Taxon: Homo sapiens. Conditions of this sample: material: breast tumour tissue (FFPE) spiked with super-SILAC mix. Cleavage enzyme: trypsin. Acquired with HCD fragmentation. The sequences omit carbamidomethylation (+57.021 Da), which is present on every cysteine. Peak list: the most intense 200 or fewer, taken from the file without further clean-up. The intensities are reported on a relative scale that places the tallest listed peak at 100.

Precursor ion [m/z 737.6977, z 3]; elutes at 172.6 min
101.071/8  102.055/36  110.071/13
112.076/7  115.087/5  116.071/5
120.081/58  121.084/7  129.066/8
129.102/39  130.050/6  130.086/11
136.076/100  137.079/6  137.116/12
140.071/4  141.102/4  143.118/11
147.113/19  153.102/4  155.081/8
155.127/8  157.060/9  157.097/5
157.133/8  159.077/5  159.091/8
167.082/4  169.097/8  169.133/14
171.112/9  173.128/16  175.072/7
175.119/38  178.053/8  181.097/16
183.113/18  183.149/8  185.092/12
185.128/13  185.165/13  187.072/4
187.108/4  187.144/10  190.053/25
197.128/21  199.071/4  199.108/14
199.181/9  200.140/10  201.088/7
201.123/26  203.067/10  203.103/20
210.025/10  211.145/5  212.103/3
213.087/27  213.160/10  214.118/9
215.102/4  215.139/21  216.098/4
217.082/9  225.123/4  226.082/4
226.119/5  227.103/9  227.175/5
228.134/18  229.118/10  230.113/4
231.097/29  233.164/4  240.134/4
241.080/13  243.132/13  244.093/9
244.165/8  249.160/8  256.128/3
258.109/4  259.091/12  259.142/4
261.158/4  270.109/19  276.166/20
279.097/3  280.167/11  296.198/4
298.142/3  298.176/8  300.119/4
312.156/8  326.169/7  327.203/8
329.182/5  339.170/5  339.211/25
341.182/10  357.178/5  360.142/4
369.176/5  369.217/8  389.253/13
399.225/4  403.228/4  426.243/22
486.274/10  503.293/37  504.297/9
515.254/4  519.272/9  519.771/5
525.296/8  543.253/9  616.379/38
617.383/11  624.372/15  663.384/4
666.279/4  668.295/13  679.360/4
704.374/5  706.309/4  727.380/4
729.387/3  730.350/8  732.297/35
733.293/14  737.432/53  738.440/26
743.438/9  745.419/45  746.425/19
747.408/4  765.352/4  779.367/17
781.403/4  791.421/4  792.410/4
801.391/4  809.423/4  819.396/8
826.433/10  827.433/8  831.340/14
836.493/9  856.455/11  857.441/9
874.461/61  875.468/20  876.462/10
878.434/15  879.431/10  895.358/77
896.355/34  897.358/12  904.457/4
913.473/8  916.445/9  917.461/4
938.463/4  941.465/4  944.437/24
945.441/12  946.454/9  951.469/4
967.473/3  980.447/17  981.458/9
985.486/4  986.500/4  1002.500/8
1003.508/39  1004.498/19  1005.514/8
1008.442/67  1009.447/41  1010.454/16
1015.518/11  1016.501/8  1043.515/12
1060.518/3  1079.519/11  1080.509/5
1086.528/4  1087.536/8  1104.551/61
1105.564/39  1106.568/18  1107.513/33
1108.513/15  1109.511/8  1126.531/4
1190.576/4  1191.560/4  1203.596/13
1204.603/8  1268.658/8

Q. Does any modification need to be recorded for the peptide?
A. Yes, it bears carbamylation on the N-terminus and oxidation on M1.

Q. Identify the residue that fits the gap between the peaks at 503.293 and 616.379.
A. The residue matching the gap of 113.086 is leucine or isoleucine (L/I), residue mass 113.084.

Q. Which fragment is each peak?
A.
  175.119 y1
  276.166 y2
  389.253 y3
  503.293 y4
  616.379 y5
  745.419 y6
  874.461 y7
  1003.508 y8
  1104.551 y9
  1203.596 y10
  732.297 b6
  895.358 b7
  1008.442 b8
  1107.513 b9
  259.142 y2-NH3
  486.274 y4-NH3
  856.455 y7-H2O
  857.441 y7-NH3
  985.486 y8-H2O
  1086.528 y9-H2O
  1087.536 y9-NH3
  1002.500 y17-NH3²⁺
  1190.576 b10-H2O
  1191.560 b10-NH3
  329.182 NLT internal
  357.178 EIN internal
  360.142 TEE internal
  102.055 Imm-E
  136.076 Imm-Y
  137.079 Imm-Y+i
  504.297 y4+i
  617.383 y5+i
  733.293 b6+i
  746.425 y6+i
  875.468 y7+i
  896.355 b7+i
  897.358 b7+2i
  1009.447 b8+i
  1010.454 b8+2i
  1105.564 y9+i
  1106.568 y9+2i
  1108.513 b9+i
  1109.511 b9+2i
  1204.603 y10+i

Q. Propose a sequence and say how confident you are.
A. (carb)-M(ox)NGRVDYLVTEEEINLTR
Assignment confidence: almost certain, 99%

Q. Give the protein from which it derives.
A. Synaptojanin-2-binding protein (SYNJ2BP, P57105), residues 1 to 18.

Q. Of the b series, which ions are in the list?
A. b6, b7, b8 and b9.

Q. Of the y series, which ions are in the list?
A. y1, y2, y3, y4, y5, y6, y7, y8, y9 and y10.

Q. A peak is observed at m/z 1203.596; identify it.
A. You are looking at y10 at m/z 1203.596, which corresponds to the last 10 residues (VTEEEINLTR), charge 1+.